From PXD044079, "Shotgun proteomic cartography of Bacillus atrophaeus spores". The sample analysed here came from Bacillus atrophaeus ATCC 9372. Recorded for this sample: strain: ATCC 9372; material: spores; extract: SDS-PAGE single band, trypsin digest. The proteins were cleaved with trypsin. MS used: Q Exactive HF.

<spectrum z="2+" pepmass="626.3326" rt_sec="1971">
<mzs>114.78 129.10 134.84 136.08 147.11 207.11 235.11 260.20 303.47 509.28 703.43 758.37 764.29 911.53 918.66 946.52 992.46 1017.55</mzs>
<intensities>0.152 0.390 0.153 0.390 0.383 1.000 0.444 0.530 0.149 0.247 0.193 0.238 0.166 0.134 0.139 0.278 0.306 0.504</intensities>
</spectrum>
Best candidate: AYANETVKDIK
Est. probability: 99%
Formula: C55H90N14O19
Explained intensity: 80%
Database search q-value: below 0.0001
Source protein: DNA topoisomerase 3 (topB, A0ABM5M4I6)
Identified fragments: 129.10 is y1-18, 136.08 is immonium Y, 147.11 is y1, 207.11 is a2, 235.11 is b2, 260.20 is y2, 509.28 is y9(2+), 703.43 is y6, 946.52 is y8, 992.46 is b9, 1017.55 is y9